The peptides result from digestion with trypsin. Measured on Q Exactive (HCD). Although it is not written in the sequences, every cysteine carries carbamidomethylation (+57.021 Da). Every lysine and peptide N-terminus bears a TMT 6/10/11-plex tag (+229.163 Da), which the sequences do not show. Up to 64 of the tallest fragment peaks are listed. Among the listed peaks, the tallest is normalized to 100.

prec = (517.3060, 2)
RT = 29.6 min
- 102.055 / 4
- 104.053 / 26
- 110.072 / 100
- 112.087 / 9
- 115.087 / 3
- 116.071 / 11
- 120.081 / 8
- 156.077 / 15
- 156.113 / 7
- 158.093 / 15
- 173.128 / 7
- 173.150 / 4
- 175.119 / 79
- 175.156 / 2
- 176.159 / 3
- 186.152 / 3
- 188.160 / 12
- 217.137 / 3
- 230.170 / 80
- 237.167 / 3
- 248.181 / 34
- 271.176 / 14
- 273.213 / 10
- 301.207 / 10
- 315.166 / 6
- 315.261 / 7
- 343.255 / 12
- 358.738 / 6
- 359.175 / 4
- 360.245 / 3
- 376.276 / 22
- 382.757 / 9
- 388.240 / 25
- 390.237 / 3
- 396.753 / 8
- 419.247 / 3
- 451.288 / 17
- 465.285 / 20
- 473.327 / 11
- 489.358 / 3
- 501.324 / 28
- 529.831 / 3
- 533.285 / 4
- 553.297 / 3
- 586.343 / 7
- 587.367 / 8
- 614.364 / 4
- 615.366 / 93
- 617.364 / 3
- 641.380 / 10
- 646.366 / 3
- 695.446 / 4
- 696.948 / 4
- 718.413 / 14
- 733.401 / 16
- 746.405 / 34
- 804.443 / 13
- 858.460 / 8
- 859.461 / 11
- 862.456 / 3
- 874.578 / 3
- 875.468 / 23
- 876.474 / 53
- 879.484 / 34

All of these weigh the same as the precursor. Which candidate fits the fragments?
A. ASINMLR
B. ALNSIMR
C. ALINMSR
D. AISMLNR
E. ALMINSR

A; ASINMLR. Compare the matched b and y ions: 10 for A, 5 for B, 3 for C, 5 for D and 3 for E.

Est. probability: 0.99
Peaks accounted for:
104.05	imm(M)
112.09	imm(R-NH3)
158.09	y1-NH3
175.12	y1
230.17	intact tag
271.18	y2-NH3
273.21	a1
301.21	b1
315.17	int SIN
359.18	int INM
360.25	a2
388.24	b2
419.25	y3
473.33	a3
501.32	b3
533.29	y4
587.37	a4
615.37	b4
646.37	y5
718.41	a5
733.40	y6
746.41	b5